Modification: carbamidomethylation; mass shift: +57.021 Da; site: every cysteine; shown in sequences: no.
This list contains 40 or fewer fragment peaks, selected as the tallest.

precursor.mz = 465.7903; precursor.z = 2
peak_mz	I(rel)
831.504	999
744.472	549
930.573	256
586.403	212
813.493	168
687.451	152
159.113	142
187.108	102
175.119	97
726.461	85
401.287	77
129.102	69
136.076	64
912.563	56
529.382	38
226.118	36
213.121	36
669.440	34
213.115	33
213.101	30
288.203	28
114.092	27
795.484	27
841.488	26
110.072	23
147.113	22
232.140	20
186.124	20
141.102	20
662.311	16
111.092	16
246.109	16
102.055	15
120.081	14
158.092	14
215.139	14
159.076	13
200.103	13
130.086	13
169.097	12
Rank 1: VSGTGKILR
Est. probability: 99%
PTMs: none
Molecular formula: C40H75N13O12
Theoretical neutral mass: 929.5658 Da
Error: +0.2 ppm
Share of listed intensity explained: 85%
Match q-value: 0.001
Order not shown by the fragments: none
Peak annotations: 158.092 -> y1-NH3; 159.076 -> int. GT; 159.113 -> a2; 169.097 -> b2-H2O; 175.119 -> y1; 186.124 -> int. GK; 187.108 -> b2; 226.118 -> b3-H2O; 246.109 -> int. SGT; 288.203 -> y2; 401.287 -> y3; 529.382 -> y4; 586.403 -> y5; 669.440 -> y6-H2O; 687.451 -> y6; 726.461 -> y7-H2O; 744.472 -> y7; 813.493 -> y8-H2O; 831.504 -> y8; 930.573 -> p

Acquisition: Source species: Nicotiana benthamiana. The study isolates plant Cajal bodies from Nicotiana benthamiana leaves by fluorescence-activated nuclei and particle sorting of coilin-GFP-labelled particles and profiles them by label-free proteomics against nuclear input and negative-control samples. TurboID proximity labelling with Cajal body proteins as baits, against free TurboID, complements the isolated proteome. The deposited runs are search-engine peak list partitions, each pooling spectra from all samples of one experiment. For digestion, trypsin was used. Processing: isotope clusters collapsed and converted to charge 1; other peaks left as measured.